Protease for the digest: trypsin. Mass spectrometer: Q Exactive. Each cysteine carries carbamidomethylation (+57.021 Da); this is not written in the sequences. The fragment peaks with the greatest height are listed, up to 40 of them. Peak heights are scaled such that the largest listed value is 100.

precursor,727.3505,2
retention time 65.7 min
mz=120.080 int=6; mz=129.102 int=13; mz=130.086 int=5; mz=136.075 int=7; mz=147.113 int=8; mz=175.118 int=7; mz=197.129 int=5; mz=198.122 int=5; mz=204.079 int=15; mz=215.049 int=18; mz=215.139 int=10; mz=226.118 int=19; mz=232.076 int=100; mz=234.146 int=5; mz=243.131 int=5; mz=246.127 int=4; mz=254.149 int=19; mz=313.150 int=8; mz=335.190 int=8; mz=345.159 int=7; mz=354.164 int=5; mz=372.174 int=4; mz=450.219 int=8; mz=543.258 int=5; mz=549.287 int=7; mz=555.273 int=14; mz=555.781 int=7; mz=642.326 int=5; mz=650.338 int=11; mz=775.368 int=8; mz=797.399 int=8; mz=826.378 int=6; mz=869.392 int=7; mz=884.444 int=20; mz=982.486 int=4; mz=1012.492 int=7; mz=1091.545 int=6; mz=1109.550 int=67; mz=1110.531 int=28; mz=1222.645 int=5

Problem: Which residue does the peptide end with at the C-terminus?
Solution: The residue is lysine (K).

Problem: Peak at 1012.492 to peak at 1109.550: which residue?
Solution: The gap amounts to 97.058; the matching residue is proline (P) at residue mass 97.053.

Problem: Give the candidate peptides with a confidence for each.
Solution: ACIPQSFTVDTSK (confidence 99%)

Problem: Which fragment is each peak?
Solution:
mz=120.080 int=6 imm(F); mz=129.102 int=13 y1-H2O; mz=130.086 int=5 y1-NH3; mz=136.075 int=7 ?; mz=147.113 int=8 y1; mz=175.118 int=7 ?; mz=197.129 int=5 ?; mz=198.122 int=5 internal-PQ-CO; mz=204.079 int=15 a2; mz=215.049 int=18 ?; mz=215.139 int=10 ?; mz=226.118 int=19 internal-PQ; mz=232.076 int=100 b2; mz=234.146 int=5 y2; mz=243.131 int=5 ?; mz=246.127 int=4 ?; mz=254.149 int=19 ?; mz=313.150 int=8 internal-PQS; mz=335.190 int=8 y3; mz=345.159 int=7 b3; mz=354.164 int=5 ?; mz=372.174 int=4 ?; mz=450.219 int=8 y4; mz=543.258 int=5 ?; mz=549.287 int=7 y5; mz=555.273 int=14 y10 2+; mz=555.781 int=7 ?; mz=642.326 int=5 ?; mz=650.338 int=11 y6; mz=775.368 int=8 ?; mz=797.399 int=8 y7; mz=826.378 int=6 ?; mz=869.392 int=7 ?; mz=884.444 int=20 y8; mz=982.486 int=4 ?; mz=1012.492 int=7 y9; mz=1091.545 int=6 y10-H2O; mz=1109.550 int=67 y10; mz=1110.531 int=28 ?; mz=1222.645 int=5 y11

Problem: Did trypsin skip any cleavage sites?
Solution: Zero.

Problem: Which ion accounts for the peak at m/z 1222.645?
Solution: m/z 1222.645 is assigned as y11, that is, the last 11 residues (IPQSFTVDTSK), charge 1+.